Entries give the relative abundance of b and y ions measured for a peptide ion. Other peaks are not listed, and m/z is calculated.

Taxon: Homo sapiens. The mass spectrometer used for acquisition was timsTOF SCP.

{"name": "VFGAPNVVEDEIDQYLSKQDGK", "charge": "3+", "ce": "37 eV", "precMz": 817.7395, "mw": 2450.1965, "mass_to_charge": [247.144,304.166,375.203,388.219,447.220,469.751,533.780,575.315,662.347,685.367,775.431,883.926,933.460,938.494,1039.008,1074.526,1103.037,1157.547], "intensity": [0.193,0.436,1.000,0.514,0.286,0.525,0.398,0.247,0.359,0.297,0.185,0.394,0.417,0.224,0.386,0.313,0.351,0.154], "assignment": ["b2","b3","b4","y7^2","y4","y8^2","y9^2","y5","y6","b7","y7","y15^2","y16^2","y8","y18^2","y19^2","y20^2","b11"]}

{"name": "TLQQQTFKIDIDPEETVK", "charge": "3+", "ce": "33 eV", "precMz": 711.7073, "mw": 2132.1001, "mass_to_charge": [347.229,488.267,544.809,602.322,643.846,700.362,702.367,767.904,817.394,895.962,930.478,1158.589], "intensity": [0.706,0.977,0.574,1.000,0.938,0.798,0.295,0.798,0.574,0.481,0.411,0.651], "assignment": ["y3","b8^2","b9^2","b10^2","y11^2","b6","y6","y13^2","y7","y15^2","y8","y10"]}

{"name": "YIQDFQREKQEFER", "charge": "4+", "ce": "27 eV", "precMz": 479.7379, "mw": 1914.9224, "mass_to_charge": [451.230,520.240,561.289,580.273,625.318,698.852,708.331,756.365,820.395,836.426,965.469], "intensity": [0.551,0.316,0.728,1.000,0.639,0.797,0.500,0.766,0.279,0.468,0.544], "assignment": ["y3","b4","y8^2","y4","y9^2","y10^2","y5","y11^2","y12^2","y6","y7"]}

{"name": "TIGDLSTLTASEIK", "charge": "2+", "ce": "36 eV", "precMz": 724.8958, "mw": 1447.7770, "mass_to_charge": [260.197,387.187,476.271,500.271,547.309,587.304,648.356,688.351,761.440,862.488,902.483,949.520,1062.604,1177.631,1234.652], "intensity": [0.882,0.596,0.801,0.750,0.743,0.456,0.559,0.676,0.706,0.926,0.574,1.000,0.323,0.654,0.529], "assignment": ["y2","b4","y4","b5","y5","b6","y6","b7","y7","y8","b9","y9","y10","y11","y12"]}

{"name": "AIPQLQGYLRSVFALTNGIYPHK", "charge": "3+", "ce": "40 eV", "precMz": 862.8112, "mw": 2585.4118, "mass_to_charge": [381.224,410.240,521.788,523.324,544.288,557.306,714.393,801.941,828.436,929.484,968.526,1032.555,1042.568,1113.605,1153.126,1201.653], "intensity": [0.481,0.563,0.918,0.393,0.815,1.000,0.222,0.674,0.311,0.378,0.304,0.659,0.444,0.437,0.526,0.578], "assignment": ["y3","b4","y9^2","b5","y4","y10^2","y6","y14^2","y7","y8","y17^2","y18^2","y9","y10","y20^2","y21^2"]}